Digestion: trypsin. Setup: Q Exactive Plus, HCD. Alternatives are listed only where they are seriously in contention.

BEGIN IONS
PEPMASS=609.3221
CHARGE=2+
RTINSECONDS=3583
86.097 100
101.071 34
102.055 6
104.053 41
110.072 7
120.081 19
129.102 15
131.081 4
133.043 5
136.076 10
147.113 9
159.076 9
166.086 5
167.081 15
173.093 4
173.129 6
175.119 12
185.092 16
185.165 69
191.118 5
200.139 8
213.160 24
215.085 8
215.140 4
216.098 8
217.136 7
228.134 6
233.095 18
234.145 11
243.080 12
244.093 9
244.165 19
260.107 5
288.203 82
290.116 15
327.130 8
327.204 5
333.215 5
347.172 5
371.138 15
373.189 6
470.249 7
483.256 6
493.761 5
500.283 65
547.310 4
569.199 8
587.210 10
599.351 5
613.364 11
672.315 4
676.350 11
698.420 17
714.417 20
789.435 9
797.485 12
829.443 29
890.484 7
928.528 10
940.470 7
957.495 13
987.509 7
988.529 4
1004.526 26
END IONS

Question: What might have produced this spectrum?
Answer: TGMMVVQNLPK (confidence 99%)

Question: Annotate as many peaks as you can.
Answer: y1+ at 147.11, y2+ at 244.17, y5+ at 599.35, y6+ at 698.42, y7+ at 797.49, y8+ at 928.53, b2+ at 159.08, b3+ at 290.12, y1-H2O+ at 129.10, a2+ at 131.08, imm L/I at 86.10, imm Q at 101.07, imm M at 104.05
Probable second peptide in the scan: IVNTLEDVVSK, charge 2, m/z 608.84; its peaks: b2+ at 213.16, y2+ at 234.15, b3+ at 327.20, y3+ at 333.22, y5+ at 547.31, y6+ at 676.35, y7+ at 789.44, y8+ at 890.48, y9+ at 1004.53